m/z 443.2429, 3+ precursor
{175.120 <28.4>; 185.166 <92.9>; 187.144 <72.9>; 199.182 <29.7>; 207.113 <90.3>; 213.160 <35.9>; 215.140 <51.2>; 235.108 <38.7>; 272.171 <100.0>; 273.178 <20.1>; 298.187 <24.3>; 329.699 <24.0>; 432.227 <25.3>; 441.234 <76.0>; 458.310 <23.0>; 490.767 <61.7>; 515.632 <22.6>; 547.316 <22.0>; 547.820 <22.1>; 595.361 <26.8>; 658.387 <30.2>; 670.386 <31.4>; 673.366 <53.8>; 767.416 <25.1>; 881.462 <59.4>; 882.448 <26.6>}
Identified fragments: 175.120 -> y1 +R, 458.310 -> y4 +GII, 298.187 -> y5^2 +H, 767.416 -> y7 +GD, 881.462 -> y8 +N, 441.234 -> y8^2, 490.767 -> y9^2 +V, 547.316 -> y10^2 +I, 235.108 -> b2 +YA, 432.227 -> y8-H2O^2, 207.113 -> a2, 185.166 -> internal-IV-CO, 213.160 -> internal-IV, 547.820 -> y10^2 isotope
Candidate: YAIVNGDHGIIR - 99%
Modifications: none
Theoretical neutral mass: 1326.7044 Da
Intensity explained: 56%
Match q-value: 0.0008
Protein's organism: Hypsibius exemplaris
Precursor neutral mass: 1326.707 Da
Stretches of unproven order: Y1-A2, G6-D7, G9-I11

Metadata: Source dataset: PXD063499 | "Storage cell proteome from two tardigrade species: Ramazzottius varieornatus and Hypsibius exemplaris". Species listed for the study: Ramazzottius varieornatus and Hypsibius exemplaris. Sample conditions: material: storage cells; treatment: starved 48 h. The peptides come from proteins digested with trypsin. Precursors were fragmented using HCD; instrument: Orbitrap Exploris 480.